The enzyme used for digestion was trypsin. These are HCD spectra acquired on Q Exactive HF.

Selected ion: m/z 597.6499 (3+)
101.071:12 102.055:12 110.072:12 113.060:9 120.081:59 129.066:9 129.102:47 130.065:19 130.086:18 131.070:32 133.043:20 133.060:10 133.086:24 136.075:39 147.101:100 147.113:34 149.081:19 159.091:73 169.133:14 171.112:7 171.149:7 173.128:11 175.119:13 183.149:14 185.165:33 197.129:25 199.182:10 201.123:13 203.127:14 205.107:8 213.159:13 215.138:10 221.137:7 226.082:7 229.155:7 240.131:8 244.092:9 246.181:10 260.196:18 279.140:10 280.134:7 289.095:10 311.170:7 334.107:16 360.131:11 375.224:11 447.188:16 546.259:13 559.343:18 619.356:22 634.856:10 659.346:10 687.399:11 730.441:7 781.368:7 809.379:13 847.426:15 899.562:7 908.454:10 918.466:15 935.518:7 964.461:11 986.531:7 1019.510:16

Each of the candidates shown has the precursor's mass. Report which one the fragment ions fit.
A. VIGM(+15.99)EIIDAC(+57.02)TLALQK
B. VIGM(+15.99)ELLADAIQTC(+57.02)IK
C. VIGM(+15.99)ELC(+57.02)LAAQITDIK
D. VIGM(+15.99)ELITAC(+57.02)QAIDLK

It's D: VIGM(+15.99)ELITAC(+57.02)QAIDLK. b and y ions matched in the spectrum: 5 for A, 6 for B, 6 for C and 11 for D.

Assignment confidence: firm
Labelled peaks:
- 101.07: Q immonium
- 102.06: E immonium
- 129.10: y1-H2O
- 130.09: y1-NH3
- 133.04: C(cam) immonium
- 147.11: y1
- 185.17: a2
- 213.16: b2
- 260.20: y2
- 334.11: int(GM(+15.99)E)
- 360.13: int(AC(+57.02)Q)
- 375.22: y3
- 447.19: int(IGM(+15.99)E)
- 546.26: b5
- 559.34: y5
- 659.35: b6
- 687.40: y6
- 781.37: y14-NH3++
- 847.43: y7
- 918.47: y8
- 1019.51: y9